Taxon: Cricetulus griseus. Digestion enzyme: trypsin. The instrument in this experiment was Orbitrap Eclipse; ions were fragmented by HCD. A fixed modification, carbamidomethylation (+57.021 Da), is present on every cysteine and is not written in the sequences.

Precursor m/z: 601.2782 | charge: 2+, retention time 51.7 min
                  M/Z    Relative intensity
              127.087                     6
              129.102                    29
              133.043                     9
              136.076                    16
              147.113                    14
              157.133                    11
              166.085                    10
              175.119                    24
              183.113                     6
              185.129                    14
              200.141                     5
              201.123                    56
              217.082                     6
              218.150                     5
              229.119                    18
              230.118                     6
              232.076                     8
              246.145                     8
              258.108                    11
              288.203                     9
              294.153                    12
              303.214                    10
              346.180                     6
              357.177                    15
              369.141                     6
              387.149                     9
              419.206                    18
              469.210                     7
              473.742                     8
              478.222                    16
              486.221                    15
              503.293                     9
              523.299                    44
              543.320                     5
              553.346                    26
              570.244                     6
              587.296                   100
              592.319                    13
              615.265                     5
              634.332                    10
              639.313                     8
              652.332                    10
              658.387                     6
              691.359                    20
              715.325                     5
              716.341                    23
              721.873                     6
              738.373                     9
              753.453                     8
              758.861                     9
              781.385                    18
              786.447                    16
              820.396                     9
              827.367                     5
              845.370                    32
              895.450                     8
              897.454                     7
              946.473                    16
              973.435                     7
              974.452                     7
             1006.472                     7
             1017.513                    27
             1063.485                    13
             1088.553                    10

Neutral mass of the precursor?
1200.542 Da. Working: subtract the proton mass 1.00728 from the m/z, then multiply by 2.

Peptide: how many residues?
Residue count: 10.

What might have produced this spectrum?
DLQEEPAPM(ox)R
Certainty: near certain

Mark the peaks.
175.119 [y1], 201.123 [a2], 229.119 [b2], 294.153 [y5++], 357.177 [b3], 369.141 [internal QEE-H2O], 387.149 [internal QEE], 419.206 [y3], 478.222 [y8-H2O++], 486.221 [b4], 523.299 [y5-CH4SO], 587.296 [y5], 615.265 [b5], 716.341 [y6], 781.385 [y7-CH4SO], 827.367 [y7-H2O], 845.370 [y7], 973.435 [y8]

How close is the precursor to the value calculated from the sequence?
-2.2 ppm, based on a calculated m/z of 601.2795.

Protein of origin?
Leucine-rich PPR motif-containing protein, mitochondrial (Lrpprc, G3GV47), residues 67 to 76.